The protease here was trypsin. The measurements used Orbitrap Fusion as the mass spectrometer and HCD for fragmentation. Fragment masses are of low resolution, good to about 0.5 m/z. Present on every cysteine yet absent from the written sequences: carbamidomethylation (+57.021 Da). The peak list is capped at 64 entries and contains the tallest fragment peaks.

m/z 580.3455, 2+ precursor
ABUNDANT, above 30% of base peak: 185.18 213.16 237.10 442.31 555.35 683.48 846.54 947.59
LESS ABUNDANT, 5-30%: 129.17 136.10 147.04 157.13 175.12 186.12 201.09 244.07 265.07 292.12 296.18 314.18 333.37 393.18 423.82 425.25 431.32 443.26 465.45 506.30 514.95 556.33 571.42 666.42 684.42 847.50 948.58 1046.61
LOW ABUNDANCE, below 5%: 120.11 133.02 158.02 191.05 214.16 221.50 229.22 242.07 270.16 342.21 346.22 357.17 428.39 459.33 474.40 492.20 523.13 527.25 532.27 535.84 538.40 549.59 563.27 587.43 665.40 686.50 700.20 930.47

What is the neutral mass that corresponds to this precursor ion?
1158.676 Da, i.e. (m/z − 1.00728) × 2.

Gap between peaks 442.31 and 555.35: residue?
With a residue mass of 113.08, leucine or isoleucine (L/I) matches the gap of 113.04.

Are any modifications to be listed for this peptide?
None.

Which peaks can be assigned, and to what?
175.12 y1 +R, 442.31 y4 +PVA, 555.35 y5 +L, 683.48 y6 +Q, 342.21 y6++, 846.54 y7 +Y, 423.82 y7++, 947.59 y8 +T, 474.40 y8++, 1046.61 y9 +V, 213.16 b2 +IV, 314.18 b3 +T, 157.13 y1-H2O, 229.22 y2-NH3, 425.25 y4-NH3, 538.40 y5-NH3, 665.40 y6-H2O, 666.42 y6-NH3, 930.47 y8-NH3, 514.95 y9-H2O++, 296.18 b3-H2O, 459.33 b4-H2O, 587.43 b5-H2O, 185.18 a2, 571.42 parent-H2O++, 136.10 imm(Y), 443.26 y4 iso1, 556.33 y5 iso1, 684.42 y6 iso1, 847.50 y7 iso1, 948.58 y8 iso1

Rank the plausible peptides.
IVTYQLPVAR
Est. probability: 99%
Alternatives: none

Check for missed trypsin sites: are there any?
Count: 0.

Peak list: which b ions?
b2 and b3.